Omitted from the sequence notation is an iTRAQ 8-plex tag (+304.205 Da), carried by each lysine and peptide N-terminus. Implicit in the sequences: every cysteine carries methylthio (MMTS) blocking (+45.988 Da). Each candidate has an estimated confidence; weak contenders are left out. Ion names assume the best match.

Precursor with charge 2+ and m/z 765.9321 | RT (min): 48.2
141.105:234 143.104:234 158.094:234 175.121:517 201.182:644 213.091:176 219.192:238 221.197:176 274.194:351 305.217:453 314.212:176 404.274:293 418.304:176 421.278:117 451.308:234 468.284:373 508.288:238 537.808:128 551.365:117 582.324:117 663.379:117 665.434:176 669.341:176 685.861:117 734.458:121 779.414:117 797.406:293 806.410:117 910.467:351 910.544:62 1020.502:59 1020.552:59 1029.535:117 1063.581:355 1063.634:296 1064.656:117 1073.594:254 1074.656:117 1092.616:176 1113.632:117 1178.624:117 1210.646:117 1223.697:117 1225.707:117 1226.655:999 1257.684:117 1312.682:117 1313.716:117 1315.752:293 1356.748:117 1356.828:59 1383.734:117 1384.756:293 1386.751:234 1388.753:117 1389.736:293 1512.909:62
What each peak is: 175.121 [y1 +R], 508.288 [y4 +SFV], 734.458 [y6 +LL], 1063.581 [y9 +NSQ], 468.284 [b1 +Y], 582.324 [b2 +N], 669.341 [b3 +S], 797.406 [b4 +Q], 1257.684 [b8], 1356.748 [b9 +V], 158.094 [y1-NH3], 779.414 [b4-H2O], 1092.616 [b7-H2O]
Interpretation: YNSQLLSFVR
Probability correct: 99%
Elemental formula: C63[13C]7H111N18[15N]O19
Monoisotopic mass: 1529.8509 Da
Error: -0.8 ppm
Explained intensity: 25%
Bond coverage: 7 of 9
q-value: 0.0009
Source protein: Transferrin receptor protein 1 (TFRC, P02786)
Protein's organism: Homo sapiens
Observed mass: 1529.850 Da
Order taken from the database: S7-F8

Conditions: The sample material stems from Homo sapiens. Recorded for this sample: strain: Calu-3; material: cells. The proteins were cleaved with trypsin. Acquisition instrument: TripleTOF 5600.